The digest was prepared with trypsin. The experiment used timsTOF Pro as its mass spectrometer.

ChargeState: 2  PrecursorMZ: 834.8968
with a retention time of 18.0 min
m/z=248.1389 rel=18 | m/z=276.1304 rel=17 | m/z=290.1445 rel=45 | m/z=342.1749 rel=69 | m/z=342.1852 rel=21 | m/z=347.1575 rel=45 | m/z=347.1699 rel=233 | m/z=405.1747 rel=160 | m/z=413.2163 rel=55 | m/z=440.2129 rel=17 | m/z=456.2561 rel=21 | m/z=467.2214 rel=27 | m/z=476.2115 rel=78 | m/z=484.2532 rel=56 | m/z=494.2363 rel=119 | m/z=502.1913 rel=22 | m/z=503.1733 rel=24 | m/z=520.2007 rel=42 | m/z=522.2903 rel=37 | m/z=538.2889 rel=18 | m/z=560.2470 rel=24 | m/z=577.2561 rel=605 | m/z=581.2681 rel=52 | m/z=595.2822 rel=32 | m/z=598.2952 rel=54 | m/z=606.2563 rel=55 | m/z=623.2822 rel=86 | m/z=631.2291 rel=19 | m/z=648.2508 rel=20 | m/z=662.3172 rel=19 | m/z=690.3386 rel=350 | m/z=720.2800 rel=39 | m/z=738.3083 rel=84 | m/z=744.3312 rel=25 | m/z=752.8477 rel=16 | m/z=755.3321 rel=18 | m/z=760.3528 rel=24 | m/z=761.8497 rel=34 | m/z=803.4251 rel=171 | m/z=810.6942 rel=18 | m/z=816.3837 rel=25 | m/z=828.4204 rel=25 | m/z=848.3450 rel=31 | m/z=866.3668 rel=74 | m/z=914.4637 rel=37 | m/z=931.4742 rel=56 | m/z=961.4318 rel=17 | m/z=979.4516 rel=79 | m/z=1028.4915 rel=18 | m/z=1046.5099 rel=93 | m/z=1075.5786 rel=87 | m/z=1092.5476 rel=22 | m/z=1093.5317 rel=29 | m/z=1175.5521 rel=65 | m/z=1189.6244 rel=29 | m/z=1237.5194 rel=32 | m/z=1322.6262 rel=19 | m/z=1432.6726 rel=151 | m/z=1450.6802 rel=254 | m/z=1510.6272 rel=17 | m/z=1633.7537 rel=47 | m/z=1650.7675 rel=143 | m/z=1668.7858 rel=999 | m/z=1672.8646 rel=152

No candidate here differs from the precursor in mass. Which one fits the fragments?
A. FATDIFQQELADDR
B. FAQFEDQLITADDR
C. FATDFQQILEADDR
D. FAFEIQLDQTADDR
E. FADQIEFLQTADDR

B
The number of matched b and y ions is 4 for A, 18 for B, 4 for C, 7 for D and 6 for E.

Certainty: 99%
What each peak is: 1668.7858 (p+); 577.2561 (y5+); 690.3386 (y6+); 1450.6802 (y12+); 347.1699 (b3+); 803.4251 (y7+); 405.1747 (y3+); 1432.6726 (y12-H2O+); 494.2363 (b4+); 1046.5099 (y9+); 623.2822 (b5+); 738.3083 (b6+); 979.4516 (b8+); 476.2115 (y4+); 866.3668 (b7+); 1175.5521 (y10+); 931.4742 (y8+); 606.2563 (b5-NH3+); 290.1445 (y2+); 520.2007 (int QFED); 914.4637 (y8-NH3+); 595.2822 (a5+); 848.3450 (b7-H2O+); 1092.5476 (b9+); 1322.6262 (y11+); 1028.4915 (y9-H2O+); 961.4318 (b8-H2O+); 752.8477 (y13-NH3++)